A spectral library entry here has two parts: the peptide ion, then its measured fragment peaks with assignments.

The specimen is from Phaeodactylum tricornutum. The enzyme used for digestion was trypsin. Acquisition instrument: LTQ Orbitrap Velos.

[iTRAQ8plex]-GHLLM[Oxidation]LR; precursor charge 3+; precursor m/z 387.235
<peaks>
#1 110.07 -> I=99 H immonium
#2 112.09 -> I=2 R-NH3 immonium
#3 136.08 -> I=5
#4 139.09 -> I=2
#5 141.09 -> I=2
#6 143.10 -> I=3
#7 145.10 -> I=11
#8 145.11 -> I=3
#9 147.11 -> I=2
#10 149.12 -> I=3
#11 152.61 -> I=2
#12 153.11 -> I=30
#13 157.10 -> I=6
#14 158.08 -> I=8
#15 159.10 -> I=6
#16 160.09 -> I=7
#17 161.11 -> I=8
#18 162.10 -> I=8
#19 163.11 -> I=5
#20 165.12 -> I=5
#21 167.09 -> I=2
#22 175.12 -> I=23 y1
#23 181.08 -> I=2
#24 183.06 -> I=4
#25 197.13 -> I=2
#26 199.18 -> I=5
#27 201.18 -> I=5
#28 205.19 -> I=3
#29 219.19 -> I=4
#30 223.16 -> I=3
#31 223.20 -> I=2
#32 228.15 -> I=3
#33 232.19 -> I=2
#34 235.12 -> I=2
#35 235.65 -> I=2
#36 236.15 -> I=44
#37 243.12 -> I=3
#38 249.65 -> I=4
#39 250.15 -> I=69 b2^2+
#40 255.12 -> I=9
#41 271.18 -> I=4 y2-NH3
#42 288.20 -> I=9 y2
#43 292.69 -> I=9
#44 298.18 -> I=11
#45 305.21 -> I=10 cleaved tag
#46 306.69 -> I=19 b3^2+
#47 312.71 -> I=2
#48 319.52 -> I=5
#49 322.24 -> I=3
#50 323.54 -> I=2
#51 326.71 -> I=3
#52 342.54 -> I=5
#53 344.22 -> I=2
#54 349.24 -> I=3
#55 354.21 -> I=4
#56 356.23 -> I=3
#57 359.90 -> I=2
#58 361.22 -> I=8
#59 362.23 -> I=100 b1
#60 365.90 -> I=27 prec-CH4SO^3+
#61 367.74 -> I=6 y6-CH4SO^2+
#62 369.18 -> I=3
#63 370.22 -> I=9
#64 371.24 -> I=27 y3-CH4SO
#65 381.23 -> I=2 prec-H2O^3+
#66 399.74 -> I=4 y6^2+
#67 401.24 -> I=2
#68 402.24 -> I=2
#69 404.28 -> I=3
#70 404.75 -> I=3
#71 414.25 -> I=4
#72 415.28 -> I=4
#73 418.29 -> I=11
#74 429.28 -> I=3
#75 435.24 -> I=13 y3
#76 436.75 -> I=2 b5^2+
#77 439.25 -> I=2
#78 440.28 -> I=3
#79 442.75 -> I=3
#80 451.32 -> I=13
#81 451.76 -> I=2
#82 467.30 -> I=2
#83 471.30 -> I=17 a2
#84 476.26 -> I=2
#85 484.32 -> I=72 y4-CH4SO
#86 498.30 -> I=4
#87 499.29 -> I=50 b2
#88 502.81 -> I=3
#89 513.31 -> I=2
#90 531.35 -> I=9
#91 548.32 -> I=34 y4
#92 564.40 -> I=2
#93 570.37 -> I=2
#94 595.36 -> I=7
#95 597.41 -> I=54 y5-CH4SO
#96 612.37 -> I=3 b3
#97 661.41 -> I=19 y5
#98 791.49 -> I=4
#99 855.47 -> I=2
#100 917.59 -> I=2
</peaks>
Probability: 0.99

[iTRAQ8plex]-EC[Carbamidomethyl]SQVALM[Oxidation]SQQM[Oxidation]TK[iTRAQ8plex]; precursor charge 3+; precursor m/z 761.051
<peaks>
#1 101.07 -> I=7 Q immonium
#2 141.09 -> I=5
#3 143.10 -> I=6
#4 145.11 -> I=8
#5 147.11 -> I=6
#6 157.10 -> I=22
#7 158.08 -> I=13
#8 159.10 -> I=18
#9 160.09 -> I=10
#10 161.11 -> I=45
#11 162.09 -> I=18
#12 165.12 -> I=3
#13 175.12 -> I=5
#14 180.10 -> I=7
#15 198.09 -> I=4 internal SQ-H2O
#16 201.18 -> I=13
#17 203.18 -> I=7
#18 204.15 -> I=3
#19 208.16 -> I=7
#20 216.10 -> I=9 internal SQ
#21 219.19 -> I=22
#22 221.19 -> I=12
#23 223.20 -> I=3
#24 235.08 -> I=4 internal M[Oxidation]S
#25 259.07 -> I=4
#26 261.13 -> I=8 internal LM[Oxidation]
#27 297.65 -> I=5
#28 305.21 -> I=10 cleaved tag
#29 332.16 -> I=5 internal ALM[Oxidation]
#30 344.16 -> I=3 internal SQQ
#31 349.68 -> I=6
#32 363.13 -> I=5 internal M[Oxidation]SQ
#33 380.15 -> I=6
#34 396.18 -> I=12
#35 405.19 -> I=15
#36 414.23 -> I=6 y4^2+
#37 425.23 -> I=4
#38 434.25 -> I=19 b1
#39 440.73 -> I=6
#40 451.32 -> I=33 y1
#41 454.22 -> I=4
#42 454.73 -> I=41
#43 456.20 -> I=6
#44 461.24 -> I=4
#45 469.26 -> I=4 y5-H2O^2+
#46 490.24 -> I=31
#47 491.19 -> I=3 internal M[Oxidation]SQQ
#48 534.36 -> I=6 y2-H2O
#49 542.30 -> I=3
#50 546.79 -> I=8
#51 552.36 -> I=42 y2
#52 594.28 -> I=11 b2
#53 620.30 -> I=4
#54 635.40 -> I=16 y3-CH4SO
#55 656.36 -> I=6
#56 657.37 -> I=15
#57 663.30 -> I=3 b3-H2O
#58 681.31 -> I=8 b3
#59 696.29 -> I=4
#60 698.32 -> I=3
#61 699.40 -> I=32 y3
#62 740.05 -> I=5
#63 743.46 -> I=3
#64 745.44 -> I=3
#65 746.43 -> I=13
#66 758.36 -> I=3
#67 763.46 -> I=13 y4-CH4SO
#68 781.38 -> I=5 a4
#69 791.36 -> I=5 b4-H2O
#70 809.37 -> I=68 b4
#71 810.35 -> I=12
#72 810.46 -> I=7
#73 827.46 -> I=25 y4
#74 880.45 -> I=8
#75 895.42 -> I=4
#76 907.46 -> I=3
#77 908.44 -> I=58 b5
#78 938.49 -> I=6 y5-NH3
#79 951.47 -> I=3
#80 955.53 -> I=4 y5
#81 957.48 -> I=3
#82 978.44 -> I=3
#83 978.58 -> I=10
#84 979.48 -> I=100 b6
#85 1024.53 -> I=3 y6-H2O
#86 1025.52 -> I=5 y6-NH3
#87 1042.55 -> I=19 y6
#88 1064.58 -> I=4
#89 1091.56 -> I=3
#90 1092.56 -> I=48 b7
#91 1094.55 -> I=3
#92 1125.58 -> I=7 y7-CH4SO
#93 1175.60 -> I=7 b8-CH4SO
#94 1189.59 -> I=6 y7
#95 1193.59 -> I=3
#96 1239.60 -> I=16 b8
#97 1302.68 -> I=3 y8
#98 1308.60 -> I=3 b9-H2O
#99 1373.71 -> I=4 y9
#100 1454.69 -> I=4 b10
</peaks>
Probability: 0.99

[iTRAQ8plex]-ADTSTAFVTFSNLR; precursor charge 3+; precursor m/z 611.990
<peaks>
#1 102.06 -> I=4
#2 136.08 -> I=28
#3 174.05 -> I=3
#4 175.12 -> I=4 y1
#5 201.12 -> I=4
#6 219.15 -> I=7
#7 219.19 -> I=6
#8 221.19 -> I=4
#9 229.12 -> I=3
#10 257.09 -> I=8
#11 259.09 -> I=4
#12 305.21 -> I=10
#13 354.22 -> I=5
#14 369.20 -> I=4 y6^2+
#15 370.66 -> I=8
#16 372.69 -> I=17
#17 381.20 -> I=3
#18 381.70 -> I=16
#19 393.19 -> I=5
#20 402.25 -> I=4 y3
#21 416.71 -> I=3
#22 417.22 -> I=38
#23 418.29 -> I=15
#24 421.15 -> I=4
#25 426.22 -> I=15
#26 433.28 -> I=4
#27 435.76 -> I=3
#28 444.31 -> I=9
#29 451.32 -> I=38
#30 452.28 -> I=16
#31 463.75 -> I=4
#32 472.76 -> I=3
#33 484.26 -> I=6
#34 489.28 -> I=19 y4
#35 491.27 -> I=7 b2
#36 492.26 -> I=4 y8^2+
#37 493.26 -> I=3
#38 499.76 -> I=10
#39 522.35 -> I=31
#40 538.35 -> I=4
#41 549.30 -> I=3
#42 556.26 -> I=13
#43 562.35 -> I=5
#44 565.36 -> I=10
#45 568.24 -> I=4
#46 579.37 -> I=13
#47 579.86 -> I=22
#48 590.81 -> I=3
#49 592.32 -> I=4 b3
#50 593.37 -> I=5
#51 599.81 -> I=12
#52 603.29 -> I=4
#53 604.83 -> I=5
#54 604.97 -> I=6
#55 605.28 -> I=5
#56 605.98 -> I=6 prec-H2O^3+
#57 613.84 -> I=7
#58 622.38 -> I=13
#59 635.44 -> I=5
#60 636.35 -> I=41 y5
#61 640.88 -> I=3
#62 661.34 -> I=5 b4-H2O
#63 673.38 -> I=3
#64 679.34 -> I=4
#65 680.39 -> I=33
#66 687.38 -> I=3
#67 695.88 -> I=4
#68 707.44 -> I=6
#69 708.41 -> I=4
#70 737.39 -> I=100 y6
#71 740.32 -> I=6
#72 758.33 -> I=14
#73 762.39 -> I=15 b5-H2O
#74 769.45 -> I=11
#75 776.45 -> I=29
#76 780.40 -> I=12 b5
#77 833.42 -> I=6 b6-H2O
#78 836.46 -> I=41 y7
#79 843.45 -> I=14
#80 850.43 -> I=7
#81 851.44 -> I=52 b6
#82 853.92 -> I=9
#83 887.37 -> I=13
#84 895.44 -> I=5
#85 895.93 -> I=8
#86 904.44 -> I=6
#87 927.49 -> I=4
#88 944.50 -> I=5
#89 965.51 -> I=4 y8-H2O
#90 966.59 -> I=3
#91 983.53 -> I=32 y8
#92 985.53 -> I=12
#93 988.42 -> I=6
#94 997.51 -> I=4
#95 998.51 -> I=40 b7
#96 1054.57 -> I=9 y9
#97 1056.57 -> I=9
#98 1073.55 -> I=6
#99 1097.57 -> I=6 b8
#100 1125.59 -> I=8
</peaks>
Probability: 0.99

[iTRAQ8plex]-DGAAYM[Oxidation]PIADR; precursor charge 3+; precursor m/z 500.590
<peaks>
#1 102.06 -> I=4
#2 110.07 -> I=3
#3 136.08 -> I=44 Y immonium
#4 143.10 -> I=2
#5 145.11 -> I=2
#6 153.11 -> I=6
#7 157.10 -> I=16
#8 158.08 -> I=19
#9 159.10 -> I=14
#10 160.09 -> I=11
#11 161.11 -> I=26
#12 162.10 -> I=19
#13 170.12 -> I=3
#14 175.12 -> I=7 y1
#15 188.11 -> I=4
#16 194.13 -> I=2
#17 201.18 -> I=3
#18 203.13 -> I=5
#19 219.19 -> I=5
#20 221.19 -> I=2
#21 223.20 -> I=2
#22 230.08 -> I=6
#23 246.15 -> I=2
#24 267.68 -> I=4
#25 277.09 -> I=5
#26 286.16 -> I=15 y5^2+
#27 290.14 -> I=3 y2
#28 299.68 -> I=7
#29 305.21 -> I=11 cleaved tag
#30 310.17 -> I=6
#31 322.24 -> I=3
#32 323.22 -> I=2
#33 326.71 -> I=5
#34 341.55 -> I=3
#35 349.21 -> I=8
#36 351.19 -> I=2
#37 356.22 -> I=2
#38 359.68 -> I=7 y6^2+
#39 361.18 -> I=6 y3
#40 369.26 -> I=4
#41 370.22 -> I=5
#42 384.57 -> I=3
#43 384.90 -> I=4
#44 391.70 -> I=8
#45 418.29 -> I=6
#46 422.73 -> I=2
#47 427.58 -> I=3
#48 433.58 -> I=11
#49 451.32 -> I=34
#50 455.28 -> I=13
#51 465.22 -> I=3
#52 467.54 -> I=7
#53 467.79 -> I=6
#54 474.27 -> I=4 y4
#55 478.27 -> I=6
#56 478.92 -> I=4
#57 479.25 -> I=40 prec-CH4SO^3+
#58 483.23 -> I=3
#59 483.31 -> I=3
#60 483.54 -> I=45
#61 483.79 -> I=50
#62 484.53 -> I=3
#63 488.29 -> I=3
#64 491.28 -> I=4
#65 491.79 -> I=3
#66 493.63 -> I=16
#67 493.96 -> I=23
#68 511.82 -> I=15
#69 515.35 -> I=2
#70 516.28 -> I=2
#71 534.35 -> I=5
#72 538.35 -> I=3
#73 548.30 -> I=16 b3
#74 562.35 -> I=2
#75 571.32 -> I=100 y5
#76 572.34 -> I=3
#77 576.35 -> I=29
#78 580.35 -> I=3
#79 597.35 -> I=4
#80 598.35 -> I=25
#81 600.34 -> I=2
#82 617.87 -> I=4
#83 618.32 -> I=4
#84 619.33 -> I=60 b4
#85 633.41 -> I=2
#86 649.86 -> I=34
#87 652.31 -> I=2
#88 654.35 -> I=3
#89 667.39 -> I=2
#90 673.36 -> I=3
#91 697.42 -> I=7
#92 699.40 -> I=12
#93 718.35 -> I=12 y6
#94 755.32 -> I=3
#95 758.48 -> I=5
#96 781.39 -> I=4
#97 782.40 -> I=39 b5
#98 838.52 -> I=2
#99 881.42 -> I=5 y7
#100 929.43 -> I=5 b6
</peaks>
Probability: 0.99

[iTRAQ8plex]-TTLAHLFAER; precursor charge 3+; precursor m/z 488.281
<peaks>
#1 110.07 -> I=100 H immonium
#2 112.09 -> I=2 R-NH3 immonium
#3 136.08 -> I=2
#4 141.10 -> I=3
#5 143.10 -> I=4
#6 145.11 -> I=4
#7 147.11 -> I=3
#8 149.12 -> I=3
#9 153.11 -> I=5
#10 157.10 -> I=4
#11 158.09 -> I=4 y1-NH3
#12 161.11 -> I=5
#13 163.11 -> I=3
#14 165.12 -> I=2
#15 166.06 -> I=2
#16 175.12 -> I=27 y1
#17 181.11 -> I=4 internal AH-CO
#18 192.08 -> I=2
#19 201.09 -> I=3 internal AE
#20 201.18 -> I=7
#21 203.18 -> I=3
#22 205.19 -> I=2
#23 209.10 -> I=5 internal AH
#24 219.19 -> I=6
#25 221.19 -> I=4
#26 223.15 -> I=9 internal HL-CO
#27 223.20 -> I=3
#28 245.15 -> I=4
#29 251.15 -> I=7 internal HL
#30 261.16 -> I=2 internal LF
#31 269.12 -> I=2
#32 287.14 -> I=4 y2-NH3
#33 288.20 -> I=3
#34 301.69 -> I=3
#35 304.16 -> I=3 y2
#36 305.21 -> I=8
#37 322.19 -> I=3 internal LAH
#38 358.17 -> I=4 y3-NH3
#39 362.23 -> I=3
#40 375.20 -> I=11 y3
#41 386.71 -> I=29 y6^2+
#42 388.25 -> I=9
#43 400.75 -> I=6
#44 404.28 -> I=11
#45 406.26 -> I=10 b1
#46 413.76 -> I=2
#47 414.75 -> I=23 b5^2+
#48 418.29 -> I=4
#49 422.23 -> I=5 y7^2+
#50 433.92 -> I=2
#51 445.26 -> I=3
#52 449.77 -> I=2
#53 451.32 -> I=8
#54 452.28 -> I=3
#55 463.28 -> I=8
#56 471.29 -> I=9 b6^2+
#57 479.31 -> I=2 a2
#58 505.24 -> I=4 y4-NH3
#59 506.31 -> I=3
#60 507.30 -> I=34 b2
#61 515.79 -> I=10
#62 517.36 -> I=11
#63 522.27 -> I=71 y4
#64 538.35 -> I=3
#65 557.38 -> I=2
#66 573.37 -> I=2
#67 576.36 -> I=4
#68 579.84 -> I=11
#69 588.39 -> I=2
#70 592.39 -> I=9 a3
#71 602.38 -> I=7 b3-H2O
#72 619.39 -> I=2
#73 620.39 -> I=34 b3
#74 622.85 -> I=2
#75 630.45 -> I=2
#76 635.35 -> I=79 y5
#77 651.39 -> I=2
#78 651.89 -> I=2
#79 652.38 -> I=2
#80 657.89 -> I=3
#81 658.89 -> I=3
#82 659.89 -> I=6
#83 663.43 -> I=7 a4
#84 669.39 -> I=2
#85 670.46 -> I=4
#86 672.44 -> I=4
#87 673.41 -> I=3 b4-H2O
#88 690.42 -> I=5
#89 691.43 -> I=71 b4
#90 701.49 -> I=2
#91 755.39 -> I=2 y6-NH3
#92 772.41 -> I=29 y6
#93 828.47 -> I=2
#94 830.55 -> I=2
#95 832.42 -> I=5
#96 843.45 -> I=17 y7
#97 956.53 -> I=3 y8
#98 1057.58 -> I=2 y9
#99 1058.57 -> I=2
#100 1158.65 -> I=6
</peaks>
Probability: 0.99

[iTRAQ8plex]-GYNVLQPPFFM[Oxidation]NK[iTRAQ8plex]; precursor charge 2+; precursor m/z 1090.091
<peaks>
#1 100.03 -> I=2
#2 102.51 -> I=2
#3 139.09 -> I=7
#4 141.10 -> I=7
#5 143.10 -> I=8
#6 145.10 -> I=7
#7 147.11 -> I=5
#8 149.12 -> I=8
#9 161.11 -> I=3
#10 163.11 -> I=4
#11 165.12 -> I=4
#12 175.12 -> I=3
#13 201.18 -> I=27
#14 203.18 -> I=9
#15 205.19 -> I=10
#16 217.13 -> I=6 internal PF-CO
#17 219.19 -> I=18
#18 221.19 -> I=5
#19 223.20 -> I=4
#20 227.28 -> I=3
#21 229.89 -> I=2
#22 244.36 -> I=2
#23 245.13 -> I=7 internal PF
#24 263.33 -> I=3
#25 278.11 -> I=4 internal YN
#26 296.97 -> I=3
#27 305.21 -> I=10 cleaved tag
#28 331.03 -> I=3
#29 342.18 -> I=9 internal PPF
#30 362.23 -> I=36 b1
#31 421.15 -> I=8
#32 428.31 -> I=4
#33 451.32 -> I=10 y1
#34 461.25 -> I=10
#35 464.33 -> I=8
#36 489.25 -> I=9 internal PPFF
#37 497.30 -> I=20 a2
#38 525.29 -> I=18 b2
#39 565.36 -> I=9 y2
#40 572.29 -> I=7
#41 611.34 -> I=11 a3
#42 631.34 -> I=3
#43 638.33 -> I=4
#44 639.34 -> I=100 b3
#45 648.39 -> I=7 y3-CH4SO
#46 686.33 -> I=3
#47 696.43 -> I=5
#48 704.34 -> I=6
#49 710.41 -> I=31 a4
#50 737.41 -> I=5
#51 738.41 -> I=68 b4
#52 740.47 -> I=3
#53 774.41 -> I=4
#54 774.90 -> I=8
#55 775.41 -> I=5
#56 795.47 -> I=6
#57 814.41 -> I=3
#58 823.49 -> I=10 a5
#59 832.44 -> I=12
#60 851.49 -> I=40 b5
#61 868.52 -> I=12
#62 878.29 -> I=3
#63 917.40 -> I=4
#64 918.47 -> I=3
#65 919.43 -> I=5
#66 951.55 -> I=9 a6
#67 962.52 -> I=5 b6-NH3
#68 979.55 -> I=39 b6
#69 1039.58 -> I=6 y6-CH4SO
#70 1136.63 -> I=38 y7-CH4SO
#71 1200.63 -> I=7 y7
#72 1219.65 -> I=3
#73 1222.73 -> I=3
#74 1247.67 -> I=3
#75 1260.34 -> I=3
#76 1443.14 -> I=3
#77 1693.07 -> I=3
#78 1797.67 -> I=3
#79 1972.47 -> I=2
</peaks>
Probability: 0.99